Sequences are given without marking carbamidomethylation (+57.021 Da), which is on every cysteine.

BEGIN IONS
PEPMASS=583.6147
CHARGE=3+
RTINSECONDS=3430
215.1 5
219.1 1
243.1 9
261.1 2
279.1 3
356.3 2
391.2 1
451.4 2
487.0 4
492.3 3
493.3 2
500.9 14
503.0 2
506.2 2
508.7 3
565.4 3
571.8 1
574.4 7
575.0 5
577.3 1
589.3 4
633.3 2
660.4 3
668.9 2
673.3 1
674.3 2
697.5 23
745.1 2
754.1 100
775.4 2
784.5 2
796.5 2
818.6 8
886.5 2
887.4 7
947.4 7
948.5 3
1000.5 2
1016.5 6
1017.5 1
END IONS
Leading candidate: LELGAEIARTCHESY
Chance of being right: 0.99
Calculated monoisotopic mass: 1747.8199 Da | Precursor mass error: +1.3 ppm | Matched intensity: 59% | Bond coverage: 4 of 14
Assignments: y11++ at 668.9 | y12++ at 697.5 | y13++ at 754.1 | y14++ at 818.6 | b2+ at 243.1 | b3+ at 356.3 | b14-H2O++ at 775.4 | a2+ at 215.1

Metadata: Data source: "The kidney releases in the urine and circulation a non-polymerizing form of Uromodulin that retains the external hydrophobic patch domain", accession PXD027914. Taxonomy: Homo sapiens. Sample conditions: method: Orbitrap Fusion Lumos, chymotrypsin digest, CID. The proteins had been digested by chymotrypsin. The method of fragmentation was CID. Low-resolution MS/MS; allow 0.5 m/z on fragment masses.